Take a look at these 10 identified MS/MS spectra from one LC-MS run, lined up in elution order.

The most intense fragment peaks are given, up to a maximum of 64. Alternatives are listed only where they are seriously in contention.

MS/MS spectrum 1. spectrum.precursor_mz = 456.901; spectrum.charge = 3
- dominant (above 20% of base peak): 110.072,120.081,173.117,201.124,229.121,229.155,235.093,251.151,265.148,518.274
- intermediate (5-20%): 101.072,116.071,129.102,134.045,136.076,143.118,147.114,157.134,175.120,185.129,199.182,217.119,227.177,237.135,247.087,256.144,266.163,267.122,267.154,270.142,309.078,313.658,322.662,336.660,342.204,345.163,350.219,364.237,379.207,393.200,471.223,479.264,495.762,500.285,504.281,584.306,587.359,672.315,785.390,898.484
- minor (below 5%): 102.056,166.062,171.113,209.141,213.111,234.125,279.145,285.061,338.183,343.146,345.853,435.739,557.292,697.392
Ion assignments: 134.045 -> y1+ +D, 235.093 -> y2+ +T, 471.223 -> y4+ +HV, 584.306 -> y5+ +I, 697.392 -> y6+ +I, 266.163 -> b2+ +HK, 557.292 -> b5+ +GSF, 279.145 -> b5++, 672.315 -> b6+ +D, 336.660 -> b6++, 785.390 -> b7+ +I, 393.200 -> b7++, 898.484 -> b8+ +I, 518.274 -> b9++ +H, 270.142 -> b5-H2O++, 338.183 -> int HVT, 342.204 -> int DII, 350.219 -> int IHV, 364.237 -> int IIH, 479.264 -> int DIIH, 110.072 -> H immonium, 120.081 -> F immonium
Top hit: HKGSFDIIHVTD (prob. 99%)

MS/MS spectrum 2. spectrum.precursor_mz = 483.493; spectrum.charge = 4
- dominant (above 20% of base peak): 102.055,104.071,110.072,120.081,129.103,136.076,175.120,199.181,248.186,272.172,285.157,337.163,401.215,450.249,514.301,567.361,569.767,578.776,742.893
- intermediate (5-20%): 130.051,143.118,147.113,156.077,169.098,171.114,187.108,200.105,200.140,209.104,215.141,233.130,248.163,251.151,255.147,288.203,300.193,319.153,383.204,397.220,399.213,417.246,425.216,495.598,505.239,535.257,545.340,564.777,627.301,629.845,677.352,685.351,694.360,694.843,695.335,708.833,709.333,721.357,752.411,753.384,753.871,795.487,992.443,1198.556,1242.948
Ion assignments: 175.120 -> y1+ +R, 272.172 -> y2+ +P, 401.215 -> y3+ +E, 514.301 -> y4+ +L, 425.216 -> b4+, 535.257 -> b9++, 578.776 -> b10++ +S, 627.301 -> b11++ +P, 708.833 -> b12++ +Y, 255.147 -> y2-NH3+, 383.204 -> y3-H2O+, 569.767 -> b10-H2O++, 397.220 -> a4+, 251.151 -> int LH, 102.055 -> E immonium, 110.072 -> H immonium, 120.081 -> F immonium, 136.076 -> Y immonium, 709.333 -> b12++ iso1
Top hit: SSLHPFRDESPYLEPR at M+1 (prob. 99%)

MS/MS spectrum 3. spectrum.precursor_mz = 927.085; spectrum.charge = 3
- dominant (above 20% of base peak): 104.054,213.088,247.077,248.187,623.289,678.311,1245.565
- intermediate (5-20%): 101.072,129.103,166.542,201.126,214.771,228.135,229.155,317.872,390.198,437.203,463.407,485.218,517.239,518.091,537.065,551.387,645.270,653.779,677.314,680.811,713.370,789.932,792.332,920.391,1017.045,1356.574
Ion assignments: 390.198 -> y3+ +NEK, 677.314 -> y6+ +SEA, 792.332 -> y7+ +D, 920.391 -> y8+ +Q, 517.239 -> y9++ +I, 1245.565 -> y11+ +PD, 623.289 -> y11++, 247.077 -> b2+ +MD, 653.779 -> b13++, 129.103 -> y1-H2O+, 1356.574 -> y12-NH3+, 678.311 -> y12-H2O++, 645.270 -> b13-NH3++, 213.088 -> int PD, 228.135 -> int VQ, 101.072 -> Q immonium, 104.054 -> M immonium
Top hit: MDSSADLDKASNAVQPDIQDSEANEK at M+1 (prob. 90%)

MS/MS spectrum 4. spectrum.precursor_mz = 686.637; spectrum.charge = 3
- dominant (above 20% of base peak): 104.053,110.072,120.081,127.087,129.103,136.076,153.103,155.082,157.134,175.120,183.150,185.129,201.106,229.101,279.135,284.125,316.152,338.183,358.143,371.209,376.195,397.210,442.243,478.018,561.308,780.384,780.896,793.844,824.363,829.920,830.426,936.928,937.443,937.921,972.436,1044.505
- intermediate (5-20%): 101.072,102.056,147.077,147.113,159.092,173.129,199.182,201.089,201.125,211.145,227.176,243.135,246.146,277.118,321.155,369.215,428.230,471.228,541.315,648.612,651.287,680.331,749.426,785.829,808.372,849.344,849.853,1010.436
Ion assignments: 175.120 -> y1+ +R, 338.183 -> y2+ +Y, 824.363 -> y6+, 1010.436 -> y8+ +GE, 651.287 -> y10++ +YQ, 793.844 -> y13++ +PGM, 648.612 -> y16+++ +PME, 211.145 -> b2+ +LP, 471.228 -> b4+ +ME, 321.155 -> y2-NH3+, 849.853 -> y14-NH3++, 183.150 -> a2+, 284.125 -> int EPG, 358.143 -> int PME, 101.072 -> Q immonium, 102.056 -> E immonium, 104.053 -> M immonium, 110.072 -> H immonium, 136.076 -> Y immonium
Top hit: LPMEPGMYQGEHGYEYR at M+1 (prob. 85%); else other (prob. 15%)

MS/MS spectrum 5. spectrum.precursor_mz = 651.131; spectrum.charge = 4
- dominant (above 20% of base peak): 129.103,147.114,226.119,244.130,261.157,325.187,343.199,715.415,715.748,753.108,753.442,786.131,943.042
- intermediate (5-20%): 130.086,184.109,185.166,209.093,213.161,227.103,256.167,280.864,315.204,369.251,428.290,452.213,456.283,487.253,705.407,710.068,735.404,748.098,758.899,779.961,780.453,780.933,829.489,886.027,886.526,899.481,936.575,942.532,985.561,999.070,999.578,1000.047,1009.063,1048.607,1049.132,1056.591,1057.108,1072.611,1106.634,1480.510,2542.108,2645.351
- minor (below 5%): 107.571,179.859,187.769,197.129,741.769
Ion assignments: 147.114 -> y1+ +K, 261.157 -> y2+ +N, 487.253 -> y4+ +PE, 705.407 -> y12++, 1072.611 -> y19++, 715.415 -> y19+++, 753.108 -> y20+++ +I, 786.131 -> y21+++ +V, 244.130 -> b2+ +DK, 343.199 -> b3+ +V, 456.283 -> b4+ +I, 780.453 -> b21+++, 129.103 -> y1-H2O+, 130.086 -> y1-NH3+, 226.119 -> b2-H2O+, 227.103 -> b2-NH3+, 325.187 -> b3-H2O+, 1048.607 -> b19-NH3++, 315.204 -> a3+, 428.290 -> a4+, 185.166 -> int VI-CO, 197.129 -> int PV, 213.161 -> int VI, 715.748 -> y19+++ iso1, 753.442 -> y20+++ iso1
Top hit: DKVIPVLRPGDVVQLRVEVPENK at M+2 (prob. 90%)

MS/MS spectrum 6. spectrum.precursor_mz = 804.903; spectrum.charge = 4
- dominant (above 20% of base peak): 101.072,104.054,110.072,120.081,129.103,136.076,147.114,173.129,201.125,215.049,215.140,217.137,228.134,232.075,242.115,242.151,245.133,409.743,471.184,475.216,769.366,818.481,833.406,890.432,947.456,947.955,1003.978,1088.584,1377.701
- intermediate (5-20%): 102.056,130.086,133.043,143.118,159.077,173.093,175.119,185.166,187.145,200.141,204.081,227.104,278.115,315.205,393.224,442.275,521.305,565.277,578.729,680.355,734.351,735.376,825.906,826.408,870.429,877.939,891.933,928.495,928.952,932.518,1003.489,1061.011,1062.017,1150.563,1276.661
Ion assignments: 147.114 -> y1+ +K, 521.305 -> y5+, 818.481 -> y8+ +PSI, 409.743 -> y8++, 932.518 -> y9+ +N, 471.184 -> b3+ +M[+15.9949]WH, 769.366 -> b13++, 825.906 -> b14++ +L, 890.432 -> b15++ +E, 947.456 -> b16++ +N, 1003.978 -> b17++ +L, 1061.011 -> b18++ +N, 129.103 -> y1-H2O+, 130.086 -> y1-NH3+, 200.141 -> y2-H2O+, 201.125 -> y2-NH3+, 833.406 -> b7-H2O+, 101.072 -> Q immonium, 102.056 -> E immonium, 104.054 -> M immonium, 110.072 -> H immonium, 120.081 -> F immonium, 136.076 -> Y immonium, 826.408 -> b14++ iso1, 947.955 -> b16++ iso1
Top hit: M[+15.9949]WHLPVADRSEQALENLNYNPSIGFVAK at M+1 (prob. 85%); else other (prob. 15%)

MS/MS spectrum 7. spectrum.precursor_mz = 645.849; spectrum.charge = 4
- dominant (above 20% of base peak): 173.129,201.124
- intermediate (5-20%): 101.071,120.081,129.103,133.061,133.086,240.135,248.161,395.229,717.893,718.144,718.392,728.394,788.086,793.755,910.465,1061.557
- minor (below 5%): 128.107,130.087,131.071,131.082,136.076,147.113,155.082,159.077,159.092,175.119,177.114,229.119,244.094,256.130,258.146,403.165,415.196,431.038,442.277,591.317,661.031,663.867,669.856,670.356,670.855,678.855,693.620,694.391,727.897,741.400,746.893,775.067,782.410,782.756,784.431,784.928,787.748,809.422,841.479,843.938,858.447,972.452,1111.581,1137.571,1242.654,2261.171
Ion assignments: 147.113 -> y1+ +K, 248.161 -> y2+ +T, 395.229 -> y3+ +F, 694.391 -> y5+ +WI, 809.422 -> y6+ +D, 910.465 -> y7+ +T, 741.400 -> y12++, 1061.557 -> y17++, 793.755 -> y20+++ +GTV, 201.124 -> b2+ +TV, 258.146 -> b3+ +G, 129.103 -> y1-H2O+, 130.087 -> y1-NH3+, 240.135 -> b3-H2O+, 173.129 -> a2+, 131.082 -> int GT-CO, 159.077 -> int GT, 229.119 -> int VE, 403.165 -> int TDW, 415.196 -> int DWI, 120.081 -> F immonium, 159.092 -> W immonium
Top hit: TVGTVEEIRLTDKNLTDWIFTK at M+1 (prob. 90%)

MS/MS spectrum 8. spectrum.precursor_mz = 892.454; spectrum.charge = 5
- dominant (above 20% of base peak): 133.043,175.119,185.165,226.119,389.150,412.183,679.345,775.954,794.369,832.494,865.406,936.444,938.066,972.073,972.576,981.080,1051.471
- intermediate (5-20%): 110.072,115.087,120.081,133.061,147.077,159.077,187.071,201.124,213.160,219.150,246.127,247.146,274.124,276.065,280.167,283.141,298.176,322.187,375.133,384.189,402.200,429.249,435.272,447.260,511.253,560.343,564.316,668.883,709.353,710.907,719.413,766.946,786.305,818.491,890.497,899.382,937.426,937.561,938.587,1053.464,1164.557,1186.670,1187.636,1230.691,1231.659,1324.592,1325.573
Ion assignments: 175.119 -> y1+ +R, 322.187 -> y2+ +F, 435.272 -> y3+ +L, 564.316 -> y4+ +E, 679.345 -> y5+ +D, 794.369 -> y6+ +D, 865.406 -> y7+ +A, 936.444 -> y8+ +A, 1051.471 -> y9+ +D, 1164.557 -> y10+ +L, 1324.592 -> y11+ +C[+57.0215], 247.146 -> b2+ +FV, 447.260 -> b4+ +SL, 560.343 -> b5+ +I, 890.497 -> b8+ +KSD, 668.883 -> b12++, 719.413 -> b13++ +T, 775.954 -> b14++ +L, 832.494 -> b15++ +L, 937.561 -> b17++ +PL, 981.080 -> b18++ +S, 1186.670 -> b22++, 429.249 -> b4-H2O+, 766.946 -> b14-H2O++, 972.073 -> b18-H2O++, 972.576 -> b18-NH3++, 219.150 -> a2+, 159.077 -> int GT, 185.165 -> int VI-CO, 187.071 -> int GE, 201.124 -> int SL, 213.160 -> int VI, 226.119 -> int PQ, 246.127 -> int C[+57.0215]L-CO, 274.124 -> int C[+57.0215]L, 276.065 -> int C[+57.0215]D, 280.167 -> int PLS-H2O, 283.141 -> int PQG, 298.176 -> int PLS, 375.133 -> int VC[+57.0215]D, 389.150 -> int EVC[+57.0215], 412.183 -> int PQGE, 511.253 -> int PQGEV, 110.072 -> H immonium, 120.081 -> F immonium, 133.043 -> C(cam) immonium, 938.066 -> b17++ iso1
Top hit: FVSLIKSDPVIHTLLPLSPQGEVC[+57.0215]DINGTC[+57.0215]LDAADDELFR at M+3 (prob. 90%); else FVSLIKSDPVIHTLLPLSPQGEVC[+57.0215]DIN[+0.9840]GTC[+57.0215]LDAADDELFR at M+2 (prob. 10%)

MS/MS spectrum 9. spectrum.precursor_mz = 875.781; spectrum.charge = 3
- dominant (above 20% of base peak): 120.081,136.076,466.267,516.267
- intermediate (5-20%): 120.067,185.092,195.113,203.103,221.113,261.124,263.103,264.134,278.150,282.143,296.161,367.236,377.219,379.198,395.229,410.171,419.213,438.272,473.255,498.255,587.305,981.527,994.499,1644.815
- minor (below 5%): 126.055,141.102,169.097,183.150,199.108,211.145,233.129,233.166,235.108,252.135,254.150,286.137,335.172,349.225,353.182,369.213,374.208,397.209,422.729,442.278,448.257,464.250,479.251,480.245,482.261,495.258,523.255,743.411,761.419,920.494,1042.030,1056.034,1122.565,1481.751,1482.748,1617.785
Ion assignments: 120.067 -> y1+ +T, 221.113 -> y2+ +T, 419.213 -> y4+ +PT, 516.267 -> y5+ +P, 587.305 -> y6+ +A, 981.527 -> y10+, 263.103 -> b2+ +FD, 410.171 -> b3+ +F, 523.255 -> b4+ +I, 994.499 -> b8+, 1481.751 -> b13+, 1644.815 -> b14+ +Y, 203.103 -> y2-H2O+, 498.255 -> y5-H2O+, 235.108 -> a2+, 495.258 -> a4+, 141.102 -> int AP-CO, 169.097 -> int AP, 185.092 -> int PS, 195.113 -> int PP, 199.108 -> int PT, 233.129 -> int YP-CO, 261.124 -> int YP, 264.134 -> int PPS-H2O, 278.150 -> int PPT-H2O, 282.143 -> int PPS, 296.161 -> int PPT, 369.213 -> int PSIA, 395.229 -> int PPSI, 397.209 -> int PPTT, 466.267 -> int PPSIA, 120.081 -> F immonium, 136.076 -> Y immonium, 1482.748 -> b13+ iso1
Top hit: FDFISDIRPSVFGYPPSIAPPTTT (prob. 90%)

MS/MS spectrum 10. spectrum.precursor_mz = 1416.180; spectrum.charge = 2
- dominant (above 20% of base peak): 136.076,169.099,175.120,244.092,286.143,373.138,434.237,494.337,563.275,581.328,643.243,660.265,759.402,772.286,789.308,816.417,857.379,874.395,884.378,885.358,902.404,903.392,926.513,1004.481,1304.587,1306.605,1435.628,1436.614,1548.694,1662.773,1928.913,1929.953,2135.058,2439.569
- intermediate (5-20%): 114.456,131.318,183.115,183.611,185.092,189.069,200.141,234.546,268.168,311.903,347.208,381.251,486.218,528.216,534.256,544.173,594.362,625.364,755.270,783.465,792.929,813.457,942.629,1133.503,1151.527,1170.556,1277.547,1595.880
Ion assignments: 175.120 -> y1+ +R, 347.208 -> y3+ +TA, 434.237 -> y4+ +S, 563.275 -> y5+ +E, 759.402 -> y7+ +PV, 816.417 -> y8+ +G, 1004.481 -> y10+ +GM, 1133.503 -> y11+ +E, 1304.587 -> y14+ +GGG, 1435.628 -> y15+ +M, 1548.694 -> y16+ +L, 286.143 -> b3+ +DLG, 660.265 -> b6+ +MNE, 789.308 -> b7+ +E, 902.404 -> b8+ +L, 643.243 -> b6-NH3+, 772.286 -> b7-NH3+, 884.378 -> b8-H2O+, 885.358 -> b8-NH3+, 1151.527 -> b11-H2O+, 874.395 -> a8+, 169.099 -> int PA, 189.069 -> int GM, 244.092 -> int NE, 373.138 -> int NEE, 381.251 -> int LPAV, 486.218 -> int NEEL
Top hit: DLGMNEELPAVLLMGGGEGMGPVESTAR at M+1 (prob. 99%)

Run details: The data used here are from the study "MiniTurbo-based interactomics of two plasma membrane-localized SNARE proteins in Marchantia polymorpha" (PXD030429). The sample was sourced from Marchantia polymorpha. The study sets up miniTurbo-based proximity biotin labelling in the liverwort Marchantia polymorpha, using the plasma membrane SNARE proteins MpSYP12A and MpSYP13B as baits. Streptavidin pulldowns are compared with a Myc co-immunoprecipitation approach to identify candidate interactors of each SNARE. enzyme=trypsin. The measurements used Q Exactive as the mass spectrometer and HCD for fragmentation.